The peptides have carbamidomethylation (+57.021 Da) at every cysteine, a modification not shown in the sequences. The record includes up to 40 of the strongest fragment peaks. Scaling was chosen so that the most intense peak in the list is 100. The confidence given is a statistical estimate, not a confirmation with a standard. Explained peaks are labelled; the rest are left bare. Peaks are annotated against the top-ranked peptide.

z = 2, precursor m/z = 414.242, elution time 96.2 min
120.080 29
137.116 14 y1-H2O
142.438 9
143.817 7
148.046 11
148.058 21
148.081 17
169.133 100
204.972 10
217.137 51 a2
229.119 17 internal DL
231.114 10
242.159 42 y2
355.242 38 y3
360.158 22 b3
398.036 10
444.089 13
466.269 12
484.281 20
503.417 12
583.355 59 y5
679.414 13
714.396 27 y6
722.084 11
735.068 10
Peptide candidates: {"LMDLLSK(+8)": "possible", "IMDLLSK(+8)": "possible"}
Mass alone cannot separate the I and L versions.

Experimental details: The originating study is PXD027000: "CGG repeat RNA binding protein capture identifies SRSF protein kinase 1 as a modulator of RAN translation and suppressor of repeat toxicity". Taxonomy: Homo sapiens. The sample: strain: HEK293T; material: cells; extract: FLAG pull-down of PP7-tagged RNA. For digestion, trypsin was used. MS instrument: Orbitrap Fusion | fragmentation: HCD.